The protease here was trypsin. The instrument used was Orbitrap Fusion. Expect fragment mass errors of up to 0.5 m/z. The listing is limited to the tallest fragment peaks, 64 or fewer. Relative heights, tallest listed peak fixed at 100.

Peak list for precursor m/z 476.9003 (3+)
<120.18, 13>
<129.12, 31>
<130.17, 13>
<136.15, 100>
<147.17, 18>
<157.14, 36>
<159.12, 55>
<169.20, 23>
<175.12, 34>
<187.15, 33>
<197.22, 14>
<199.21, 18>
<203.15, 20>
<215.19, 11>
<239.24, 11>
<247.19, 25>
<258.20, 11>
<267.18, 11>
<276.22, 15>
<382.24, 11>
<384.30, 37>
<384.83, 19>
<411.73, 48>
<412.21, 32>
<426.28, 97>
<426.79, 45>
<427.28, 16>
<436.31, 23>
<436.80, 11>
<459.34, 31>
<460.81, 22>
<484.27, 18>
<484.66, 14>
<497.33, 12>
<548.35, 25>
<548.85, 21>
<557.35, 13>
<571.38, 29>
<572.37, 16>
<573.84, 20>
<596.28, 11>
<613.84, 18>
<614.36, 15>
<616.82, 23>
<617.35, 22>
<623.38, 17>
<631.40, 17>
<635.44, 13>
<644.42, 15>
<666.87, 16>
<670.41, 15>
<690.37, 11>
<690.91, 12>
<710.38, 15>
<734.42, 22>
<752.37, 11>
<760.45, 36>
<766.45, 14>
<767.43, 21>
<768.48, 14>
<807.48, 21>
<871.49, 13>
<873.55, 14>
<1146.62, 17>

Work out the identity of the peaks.
y1 147.17 | y2 276.22 | y6 734.42 | y7 871.49 | y7++ 436.31 | y9++ 557.35 | y10++ 613.84 | b2 203.15 | y1-H2O 129.12 | y2-H2O 258.20 | a2 175.12

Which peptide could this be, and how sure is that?
SDLLEHSEIEEK [very high]

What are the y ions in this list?
y1, y2, y6, y7, y9 and y10.

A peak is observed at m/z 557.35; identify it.
m/z 557.35 represents y9++, namely the last 9 residues (LEHSEIEEK), charge 2+.

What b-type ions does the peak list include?
b2.

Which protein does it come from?
GTPase HflX (hflX, A9A623), residues 306 to 317.